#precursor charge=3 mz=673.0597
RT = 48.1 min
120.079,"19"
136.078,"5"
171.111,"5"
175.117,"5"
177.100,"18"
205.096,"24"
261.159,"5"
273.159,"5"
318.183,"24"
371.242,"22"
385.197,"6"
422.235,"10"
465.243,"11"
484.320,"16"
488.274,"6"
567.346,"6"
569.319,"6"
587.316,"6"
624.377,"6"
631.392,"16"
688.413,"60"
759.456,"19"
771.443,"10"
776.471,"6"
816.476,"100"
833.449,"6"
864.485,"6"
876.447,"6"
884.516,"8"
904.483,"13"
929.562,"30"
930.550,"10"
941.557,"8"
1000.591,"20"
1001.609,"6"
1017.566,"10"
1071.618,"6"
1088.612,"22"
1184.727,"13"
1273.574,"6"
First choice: GFLFGPTLALALGAGFIPVR
How sure: secure, 99%
Elemental formula: C99H153N23O22; Mass error: +0.6 ppm; Matched intensity: 79%; Bonds covered: 14 of 19; Precursor neutral mass: 2016.157 Da; Order not shown by the fragments: G1-F2, G5-L8, P18-V19
Assignments:
- y1 +R, 175.12
- y3 +PV, 371.24
- y4 +I, 484.32
- y5 +F, 631.39
- y6 +G, 688.41
- y7 +A, 759.46
- y8 +G, 816.48
- y9 +L, 929.56
- y10 +A, 1000.59
- y12 +AL, 1184.73
- b2 +GF, 205.10
- b3 +L, 318.18
- b4 +F, 465.24
- b8, 833.45
- b9 +A, 904.48
- b10 +L, 1017.57
- b11 +A, 1088.61
- a2, 177.10
- internal LG, 171.11
- internal FL, 261.16
- internal PTLALA, 567.35
- imm(F), 120.08

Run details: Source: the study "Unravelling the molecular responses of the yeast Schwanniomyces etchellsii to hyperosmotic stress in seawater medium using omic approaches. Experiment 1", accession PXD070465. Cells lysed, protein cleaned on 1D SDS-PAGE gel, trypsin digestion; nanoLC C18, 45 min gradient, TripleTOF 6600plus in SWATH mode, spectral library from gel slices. Sample details: organism: Schwanniomyces etchellsii; strain: CECT 11406; material: yeast cells. enzyme=trypsin. The instrument was TripleTOF 6600+.